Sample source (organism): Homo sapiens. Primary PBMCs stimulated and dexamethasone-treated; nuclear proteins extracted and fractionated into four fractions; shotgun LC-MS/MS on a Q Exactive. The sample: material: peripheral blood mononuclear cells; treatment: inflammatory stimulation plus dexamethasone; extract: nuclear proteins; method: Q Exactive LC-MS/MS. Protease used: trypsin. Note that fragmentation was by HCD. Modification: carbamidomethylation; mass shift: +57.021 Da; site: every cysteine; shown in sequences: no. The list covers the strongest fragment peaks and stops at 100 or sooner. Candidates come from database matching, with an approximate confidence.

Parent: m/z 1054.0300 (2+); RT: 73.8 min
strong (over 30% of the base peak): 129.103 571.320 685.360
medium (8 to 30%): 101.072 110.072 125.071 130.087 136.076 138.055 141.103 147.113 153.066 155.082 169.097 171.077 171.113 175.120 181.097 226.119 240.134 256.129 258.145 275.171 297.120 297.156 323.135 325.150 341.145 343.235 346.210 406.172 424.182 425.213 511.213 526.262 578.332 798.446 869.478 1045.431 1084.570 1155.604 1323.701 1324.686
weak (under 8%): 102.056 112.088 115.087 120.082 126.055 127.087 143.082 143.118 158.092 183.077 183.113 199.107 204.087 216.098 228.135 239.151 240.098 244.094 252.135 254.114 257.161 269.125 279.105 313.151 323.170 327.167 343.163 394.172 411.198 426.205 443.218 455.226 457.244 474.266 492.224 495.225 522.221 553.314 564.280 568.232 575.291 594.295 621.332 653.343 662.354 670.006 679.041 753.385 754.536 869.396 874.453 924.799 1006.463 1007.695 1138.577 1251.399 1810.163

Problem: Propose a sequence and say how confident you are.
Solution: [-17.0265]-QAASTSGPTPAASQALNPQAQK (prob. 0.99)

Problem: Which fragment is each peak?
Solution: 147.113 y1+ +K; 275.171 y2+ +Q; 346.210 y3+ +A; 474.266 y4+ +Q; 571.320 y5+ +P; 685.360 y6+ +N; 798.446 y7+ +L; 869.478 y8+ +A; 1084.570 y10+ +SQ; 1155.604 y11+ +A; 1323.701 y13+ +PA; 662.354 y13++; 183.077 b2+ +[-17.0265]-QA; 254.114 b3+ +A; 341.145 b4+ +S; 129.103 y1-H2O+; 130.087 y1-NH3+; 257.161 y2-H2O+; 258.145 y2-NH3+; 457.244 y4-NH3+; 1138.577 y11-NH3+; 653.343 y13-H2O++; 323.135 b4-H2O+; 424.182 b5-H2O+; 511.213 b6-H2O+; 568.232 b7-H2O+; 155.082 a2+; 226.119 a3+; 313.151 a4+; 115.087 internal AA-CO; 141.103 internal PA-CO; 143.082 internal AA; 169.097 internal PA; 171.113 internal PT-CO; 181.097 internal PT-H2O; 199.107 internal PT; 216.098 internal SQ; 228.135 internal LN; 240.134 internal PAA; 256.129 internal GPT; 297.156 internal PQA; 327.167 internal PAAS; 343.163 internal TSGP; 411.198 internal NPQA; 425.213 internal PQAQ; 455.226 internal PAASQ; 526.262 internal PAASQA; 101.072 imm(Q)

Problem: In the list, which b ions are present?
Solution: b2, b3 and b4.

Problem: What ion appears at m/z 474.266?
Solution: m/z 474.266 is y4+: the last 4 residues (QAQK), charge 1+.